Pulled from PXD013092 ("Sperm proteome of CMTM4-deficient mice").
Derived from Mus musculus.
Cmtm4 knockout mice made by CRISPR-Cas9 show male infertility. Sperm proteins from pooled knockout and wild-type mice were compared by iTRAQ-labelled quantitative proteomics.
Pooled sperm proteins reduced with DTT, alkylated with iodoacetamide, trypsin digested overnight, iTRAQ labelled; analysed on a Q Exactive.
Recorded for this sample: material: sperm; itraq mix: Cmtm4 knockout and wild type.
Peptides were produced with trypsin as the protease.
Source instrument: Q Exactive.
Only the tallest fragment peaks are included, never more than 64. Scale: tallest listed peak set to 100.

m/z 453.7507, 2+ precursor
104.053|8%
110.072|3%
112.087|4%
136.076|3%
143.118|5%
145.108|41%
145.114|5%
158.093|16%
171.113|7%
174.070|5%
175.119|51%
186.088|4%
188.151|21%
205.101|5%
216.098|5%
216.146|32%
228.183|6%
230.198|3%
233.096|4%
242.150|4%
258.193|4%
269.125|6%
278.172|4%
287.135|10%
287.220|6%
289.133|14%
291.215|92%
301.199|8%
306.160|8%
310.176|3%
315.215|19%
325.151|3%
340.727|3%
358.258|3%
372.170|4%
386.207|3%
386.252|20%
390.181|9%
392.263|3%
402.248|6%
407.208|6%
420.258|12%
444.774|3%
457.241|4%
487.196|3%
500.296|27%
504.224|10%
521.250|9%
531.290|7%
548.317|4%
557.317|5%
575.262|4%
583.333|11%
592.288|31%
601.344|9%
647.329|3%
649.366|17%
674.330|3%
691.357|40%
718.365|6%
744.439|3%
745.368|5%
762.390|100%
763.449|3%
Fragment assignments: 175.119 (y1 +R), 306.160 (y2 +M), 407.208 (y3 +T), 521.250 (y4 +N), 592.288 (y5 +A), 691.357 (y6 +V), 216.146 (b1 +(+144.10)-A), 315.215 (b2 +V), 386.252 (b3 +A), 500.296 (b4 +N), 601.344 (b5 +T), 158.093 (y1-NH3), 289.133 (y2-NH3), 390.181 (y3-NH3), 504.224 (y4-NH3), 575.262 (y5-NH3), 674.330 (y6-NH3), 583.333 (b5-H2O), 188.151 (a1), 287.220 (a2), 358.258 (a3), 143.118 (internal VA-CO), 171.113 (internal VA), 186.088 (internal AN), 205.101 (internal TM-CO), 216.098 (internal NT), 233.096 (internal TM), 269.125 (internal ANT-H2O), 287.135 (internal ANT), 386.207 (internal VANT), 104.053 (Imm-M), 112.087 (Imm-R-NH3), 145.108 (cleaved tag)
Call: (+144.10)-AVANTMR - near certain
Mods: an iTRAQ 4-plex tag on the N-terminus; Calculated mass: 905.4875 Da; Error: -0.7 ppm; Matched intensity: 57%; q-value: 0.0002; Protein match: T-complex protein 1 subunit epsilon (Cct5, P80316); Position in protein: 43-49; Protein's organism: Mus musculus